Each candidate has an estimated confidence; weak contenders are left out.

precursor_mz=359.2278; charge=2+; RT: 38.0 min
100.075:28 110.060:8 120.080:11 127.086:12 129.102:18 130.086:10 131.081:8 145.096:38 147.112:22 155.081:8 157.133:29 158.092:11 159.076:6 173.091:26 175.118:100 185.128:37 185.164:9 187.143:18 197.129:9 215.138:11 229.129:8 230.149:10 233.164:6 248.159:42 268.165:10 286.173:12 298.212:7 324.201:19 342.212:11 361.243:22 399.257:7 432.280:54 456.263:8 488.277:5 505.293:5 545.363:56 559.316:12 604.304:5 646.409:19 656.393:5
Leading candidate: ATLALTK
Conf.: 0.99
PTMs: none | Calculated mass: 716.4432 Da | Precursor error: -3.1 ppm | Matched intensity: 62% | Backbone bonds with an ion: 6 of 6 | Source protein: Phage shock protein A (VC_1678, Q9KRG4) | Position in protein: 75-81 | Residues the ladder does not order: none
Fragment assignments:
147.11 → y1+
248.16 → y2+
361.24 → y3+
432.28 → y4+
545.36 → y5+
646.41 → y6+
173.09 → b2+
286.17 → b3+
129.10 → y1-H2O+
130.09 → y1-NH3+
230.15 → y2-H2O+
155.08 → b2-H2O+
268.17 → b3-H2O+
145.10 → a2+
157.13 → LA-CO internal
185.13 → LA internal
187.14 → TL-CO internal
197.13 → TL-H2O internal
215.14 → TL internal
298.21 → LAL internal
399.26 → TLAL internal

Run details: Material from Vibrio cholerae O1 biovar El Tor str. N16961 was analysed. Sample conditions: material: cell lysate immunoprecipitate; genotype: wild type with SPA-tagged vcdP over-expression plasmid; treatment: anti-FLAG pull-down; medium: LB; time: mid-log phase. Proteolytic enzyme: trypsin. Fragmentation: HCD; instrument: Q Exactive Plus.